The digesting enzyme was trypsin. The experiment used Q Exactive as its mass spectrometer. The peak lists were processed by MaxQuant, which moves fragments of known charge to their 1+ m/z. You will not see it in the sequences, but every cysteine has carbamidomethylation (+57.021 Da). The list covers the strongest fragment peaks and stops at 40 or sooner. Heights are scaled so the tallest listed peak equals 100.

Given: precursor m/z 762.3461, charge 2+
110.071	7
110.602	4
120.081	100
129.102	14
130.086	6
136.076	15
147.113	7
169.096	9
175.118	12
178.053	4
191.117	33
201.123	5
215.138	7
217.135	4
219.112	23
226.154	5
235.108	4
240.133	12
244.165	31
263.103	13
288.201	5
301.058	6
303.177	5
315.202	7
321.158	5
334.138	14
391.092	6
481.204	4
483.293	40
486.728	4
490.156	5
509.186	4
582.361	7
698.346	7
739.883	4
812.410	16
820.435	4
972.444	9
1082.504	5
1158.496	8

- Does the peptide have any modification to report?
  Yes: deamidation on N7.

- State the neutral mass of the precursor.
  From (m/z − 1.00728) × 2 we get 1522.678 Da.

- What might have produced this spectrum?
  FAFDACN(deam)DVPAAPK (95%)

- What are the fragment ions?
    120.081 imm. F
  129.102 y1-H2O
  130.086 y1-NH3
  147.113 y1
  169.096 internal PA
  191.117 a2
  219.112 b2
  226.154 y2-H2O
  235.108 internal FD-CO
  240.133 internal PAA
  244.165 y2
  263.103 internal FD
  315.202 y3
  334.138 internal AFD
  391.092 internal CN(deam)D
  481.204 b4
  483.293 y5
  486.728 y9++
  490.156 internal CN(deam)DV
  582.361 y6
  812.410 y8
  972.444 y9
  1158.496 y11

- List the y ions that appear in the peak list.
  y1, y2, y3, y5, y6, y8, y9 and y11.

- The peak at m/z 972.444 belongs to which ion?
  The peak at m/z 972.444 is the ion y9, which here means the last 9 residues (CNDVPAAPK), charge 1+.

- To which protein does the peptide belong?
  Scaffold attachment factor B1 (Safb, O88453), residues 379 to 392; number of other genes with the same peptide: 1.